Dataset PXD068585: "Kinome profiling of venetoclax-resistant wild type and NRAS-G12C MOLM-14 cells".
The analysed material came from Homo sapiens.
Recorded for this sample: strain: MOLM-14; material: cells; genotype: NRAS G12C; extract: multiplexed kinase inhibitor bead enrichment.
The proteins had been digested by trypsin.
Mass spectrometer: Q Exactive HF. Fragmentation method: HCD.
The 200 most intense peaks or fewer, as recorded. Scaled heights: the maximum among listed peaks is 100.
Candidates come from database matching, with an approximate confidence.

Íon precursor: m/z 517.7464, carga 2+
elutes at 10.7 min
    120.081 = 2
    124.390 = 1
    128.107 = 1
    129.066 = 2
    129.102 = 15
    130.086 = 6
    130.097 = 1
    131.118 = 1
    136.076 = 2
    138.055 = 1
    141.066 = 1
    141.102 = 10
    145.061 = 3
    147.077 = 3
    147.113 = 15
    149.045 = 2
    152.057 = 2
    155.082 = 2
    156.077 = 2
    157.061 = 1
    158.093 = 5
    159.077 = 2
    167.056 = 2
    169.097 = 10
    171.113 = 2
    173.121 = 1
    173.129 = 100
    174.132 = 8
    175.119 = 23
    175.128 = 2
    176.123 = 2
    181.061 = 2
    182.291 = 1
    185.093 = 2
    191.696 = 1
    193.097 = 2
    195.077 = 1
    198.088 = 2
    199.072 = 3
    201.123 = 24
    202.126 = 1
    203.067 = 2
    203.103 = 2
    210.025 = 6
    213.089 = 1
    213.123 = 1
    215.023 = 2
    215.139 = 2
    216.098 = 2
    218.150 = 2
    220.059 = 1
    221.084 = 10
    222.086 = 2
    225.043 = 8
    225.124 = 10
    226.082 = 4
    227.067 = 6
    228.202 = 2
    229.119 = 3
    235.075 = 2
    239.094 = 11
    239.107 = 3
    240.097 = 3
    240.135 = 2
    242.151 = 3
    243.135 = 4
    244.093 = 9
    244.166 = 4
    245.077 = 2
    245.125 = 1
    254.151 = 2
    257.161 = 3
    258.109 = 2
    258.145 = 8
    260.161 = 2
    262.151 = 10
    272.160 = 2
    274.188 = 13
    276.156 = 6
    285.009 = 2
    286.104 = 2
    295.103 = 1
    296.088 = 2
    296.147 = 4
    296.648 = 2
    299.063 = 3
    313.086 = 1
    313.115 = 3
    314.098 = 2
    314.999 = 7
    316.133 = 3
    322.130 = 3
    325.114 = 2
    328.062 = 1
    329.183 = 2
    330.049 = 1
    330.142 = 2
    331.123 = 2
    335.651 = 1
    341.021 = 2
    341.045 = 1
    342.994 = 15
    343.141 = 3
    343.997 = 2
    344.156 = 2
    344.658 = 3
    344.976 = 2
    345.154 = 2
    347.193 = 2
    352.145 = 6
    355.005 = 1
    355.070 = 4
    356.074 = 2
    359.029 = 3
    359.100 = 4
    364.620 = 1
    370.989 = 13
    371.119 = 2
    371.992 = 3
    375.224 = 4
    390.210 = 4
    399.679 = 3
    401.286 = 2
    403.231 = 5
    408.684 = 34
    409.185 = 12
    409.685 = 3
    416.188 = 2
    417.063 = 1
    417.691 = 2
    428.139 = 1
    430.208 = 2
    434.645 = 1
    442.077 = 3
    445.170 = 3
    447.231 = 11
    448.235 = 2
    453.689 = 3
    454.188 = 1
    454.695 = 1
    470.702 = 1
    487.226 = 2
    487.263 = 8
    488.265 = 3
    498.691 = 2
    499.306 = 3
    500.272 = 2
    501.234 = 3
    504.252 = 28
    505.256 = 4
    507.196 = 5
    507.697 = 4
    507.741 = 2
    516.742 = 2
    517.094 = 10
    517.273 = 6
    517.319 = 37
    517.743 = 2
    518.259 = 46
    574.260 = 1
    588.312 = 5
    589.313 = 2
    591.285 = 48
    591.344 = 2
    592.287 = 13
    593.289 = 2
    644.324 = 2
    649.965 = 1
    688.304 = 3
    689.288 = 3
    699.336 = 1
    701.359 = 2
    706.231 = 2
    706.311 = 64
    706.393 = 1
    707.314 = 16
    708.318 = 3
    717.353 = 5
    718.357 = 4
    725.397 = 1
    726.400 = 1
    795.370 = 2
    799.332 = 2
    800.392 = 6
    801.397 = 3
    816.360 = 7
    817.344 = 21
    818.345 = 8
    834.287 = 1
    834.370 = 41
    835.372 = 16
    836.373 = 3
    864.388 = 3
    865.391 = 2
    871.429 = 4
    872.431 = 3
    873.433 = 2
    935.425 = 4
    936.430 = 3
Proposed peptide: SLQDSGGQSR - firm
Molecular formula: C39H67N15O18
Monoisotopic mass: 1033.4789 Da
Intensity explained: 50%
Bonds covered: 8 of 9
Organism: Homo sapiens
Peptide ends: one end was not made by the enzyme
Labelled peaks:
173.129,a2
706.311,y7
591.285,y6
834.370,y8
408.684,y8-18^2+
504.252,y5
201.123,b2
175.119,y1
817.344,y8-17
707.314,y7 isotope
835.372,y8 isotope
592.287,y6 isotope
409.185,y8-18^2+ isotope
447.231,y4
262.151,y2
244.093,QD internal
174.132,a2 isotope
818.345,y8-17 isotope
816.360,y8-18
158.093,y1-17
505.256,y5 isotope
390.210,y3
296.147,y6^2+
708.318,y7 2nd isotope
242.151,LQ internal
836.373,y8 2nd isotope
145.061,SG internal
344.658,y7-18^2+
688.304,y7-18
409.685,y8-18^2+ 2nd isotope
689.288,y7-17
313.115,QDS-18 internal
198.088,QS-18 internal
448.235,y4 isotope
331.123,QDS internal
176.123,y1 isotope
430.208,y4-17
593.289,y6 2nd isotope
487.226,y5-17
216.098,QS internal
329.183,b3
417.691,y8^2+
330.142,SGGQ internal
296.648,y6^2+ isotope
203.067,DS internal
574.260,y6-17
202.126,b2 isotope
245.125,y2-17